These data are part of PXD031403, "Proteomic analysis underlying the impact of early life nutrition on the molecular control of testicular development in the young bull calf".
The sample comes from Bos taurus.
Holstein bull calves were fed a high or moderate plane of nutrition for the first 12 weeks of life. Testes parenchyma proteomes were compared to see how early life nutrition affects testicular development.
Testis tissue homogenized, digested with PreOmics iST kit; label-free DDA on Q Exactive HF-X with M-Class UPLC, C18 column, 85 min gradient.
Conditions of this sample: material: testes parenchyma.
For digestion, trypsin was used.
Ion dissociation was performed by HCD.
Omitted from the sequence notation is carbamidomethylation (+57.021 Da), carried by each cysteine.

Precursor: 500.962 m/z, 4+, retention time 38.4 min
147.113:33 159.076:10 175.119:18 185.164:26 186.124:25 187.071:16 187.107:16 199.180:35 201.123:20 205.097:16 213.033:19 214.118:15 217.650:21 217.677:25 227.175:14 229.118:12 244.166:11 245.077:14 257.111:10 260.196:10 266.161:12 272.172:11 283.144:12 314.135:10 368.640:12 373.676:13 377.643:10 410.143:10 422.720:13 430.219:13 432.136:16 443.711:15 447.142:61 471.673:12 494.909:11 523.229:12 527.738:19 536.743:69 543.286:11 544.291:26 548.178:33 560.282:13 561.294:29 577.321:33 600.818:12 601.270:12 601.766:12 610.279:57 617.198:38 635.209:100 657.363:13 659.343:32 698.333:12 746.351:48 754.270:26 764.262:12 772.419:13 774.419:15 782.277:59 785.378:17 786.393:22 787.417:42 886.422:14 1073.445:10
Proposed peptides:
#1 CR[Deamidated]DDSFFGETSHNYHK (0.30)
Measured neutral mass: 1999.819 Da
Fragment matches:
ion	m/z
y1	147.113
y5	698.333
y7	886.422
y7^2	443.711
y9^2	536.743
y10^2	610.279
b4	548.178
b5	635.209
b6	782.277
y2-H2O	266.161
y9-H2O^2	527.738
y10-H2O^2	601.270
y10-NH3^2	601.766
b5-H2O	617.198
b6-H2O	764.262